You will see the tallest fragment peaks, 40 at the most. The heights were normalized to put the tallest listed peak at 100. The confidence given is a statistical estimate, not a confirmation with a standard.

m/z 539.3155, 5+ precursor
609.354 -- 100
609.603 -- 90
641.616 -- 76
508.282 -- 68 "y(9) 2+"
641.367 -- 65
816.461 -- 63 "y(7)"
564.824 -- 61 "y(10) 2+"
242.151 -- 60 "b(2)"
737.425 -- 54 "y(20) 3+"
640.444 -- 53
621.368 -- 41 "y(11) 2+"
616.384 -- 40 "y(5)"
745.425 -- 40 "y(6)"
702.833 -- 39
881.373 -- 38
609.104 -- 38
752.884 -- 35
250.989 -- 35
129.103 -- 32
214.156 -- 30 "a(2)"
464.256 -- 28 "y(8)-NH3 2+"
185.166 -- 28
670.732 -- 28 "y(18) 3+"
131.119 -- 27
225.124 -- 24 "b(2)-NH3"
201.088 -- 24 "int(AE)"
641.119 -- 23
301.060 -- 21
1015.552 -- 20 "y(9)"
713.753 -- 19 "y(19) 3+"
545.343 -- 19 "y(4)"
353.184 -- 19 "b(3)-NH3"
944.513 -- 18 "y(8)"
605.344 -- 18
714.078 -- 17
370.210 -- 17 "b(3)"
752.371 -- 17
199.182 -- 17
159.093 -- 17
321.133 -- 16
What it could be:
- IQQIAEGEKVKQVLLAQAEAEKIR, probability 99%
PTMs: none | Error: +4.7 ppm | Intensity explained: 46% | Protein: Flotillin-2 (FLOT2, Q14254) | Residues: 297-320 | Taxon: Homo sapiens

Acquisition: Sample organism: Homo sapiens. Proteolysis was carried out with trypsin. Fragmentation technique: HCD.